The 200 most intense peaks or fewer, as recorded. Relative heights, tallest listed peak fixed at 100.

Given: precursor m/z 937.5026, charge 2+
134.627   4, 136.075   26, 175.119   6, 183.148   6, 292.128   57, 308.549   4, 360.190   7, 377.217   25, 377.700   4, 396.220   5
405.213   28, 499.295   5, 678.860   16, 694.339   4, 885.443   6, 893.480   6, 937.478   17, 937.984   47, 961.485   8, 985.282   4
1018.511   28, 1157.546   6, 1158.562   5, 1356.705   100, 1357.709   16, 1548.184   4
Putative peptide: AGYIIPLQGPGLTTTESR
Estimated confidence: 90%
Chemical formula: C83H136N22O27; Theoretical neutral mass: 1872.9945 Da; Organism: Homo sapiens; Order not shown by the fragments: A1-Y3, P6-Q8, P10-L12, T13-S17
Assigned peaks: 1356.71 (y13) | 292.13 (b3) | 1018.51 (y10) | 405.21 (b4) | 136.08 (immonium Y) | 377.22 (a4) | 678.86 (y13++) | 1357.71 (y13 isotope) | 961.49 (y9) | 175.12 (y1) | 893.48 (y17-NH3++) | 396.22 (int PLQG) | 694.34 (y6)

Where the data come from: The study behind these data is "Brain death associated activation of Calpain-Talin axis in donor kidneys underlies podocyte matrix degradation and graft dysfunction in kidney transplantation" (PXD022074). Organism(s): Homo sapiens. Sample conditions: run type: fraction series; material: kidney cortex biopsy, pooled; fraction: gel slice 07. Protease: trypsin. Mass spectrometer: Q Exactive HF.